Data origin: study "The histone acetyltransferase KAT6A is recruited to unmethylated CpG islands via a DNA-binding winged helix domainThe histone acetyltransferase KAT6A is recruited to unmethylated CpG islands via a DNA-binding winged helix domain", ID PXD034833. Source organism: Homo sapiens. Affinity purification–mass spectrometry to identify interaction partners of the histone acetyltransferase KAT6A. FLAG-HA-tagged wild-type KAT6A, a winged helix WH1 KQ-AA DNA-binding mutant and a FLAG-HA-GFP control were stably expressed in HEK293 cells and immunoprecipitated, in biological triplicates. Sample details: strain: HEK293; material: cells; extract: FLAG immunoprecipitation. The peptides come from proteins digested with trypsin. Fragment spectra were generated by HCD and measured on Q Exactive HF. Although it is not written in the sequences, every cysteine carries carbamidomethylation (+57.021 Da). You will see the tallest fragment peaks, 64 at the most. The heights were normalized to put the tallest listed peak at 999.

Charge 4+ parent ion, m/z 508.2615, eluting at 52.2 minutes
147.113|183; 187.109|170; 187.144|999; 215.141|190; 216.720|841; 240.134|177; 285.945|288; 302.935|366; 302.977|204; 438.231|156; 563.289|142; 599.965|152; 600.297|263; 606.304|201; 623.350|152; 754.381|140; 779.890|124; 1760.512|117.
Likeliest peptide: TIEKFEKEAAEMGKGSFK
Assignment confidence: high
Elemental formula: C90H144N22O29S
Mass error: -1.0 ppm
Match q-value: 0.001
Neutral mass: 2029.017 Da
Fragment matches: a2 (187.144); b2 (215.141); y1 (147.113); y4 (438.231); y6 (623.350); y7 (754.381); y14^2 (779.890)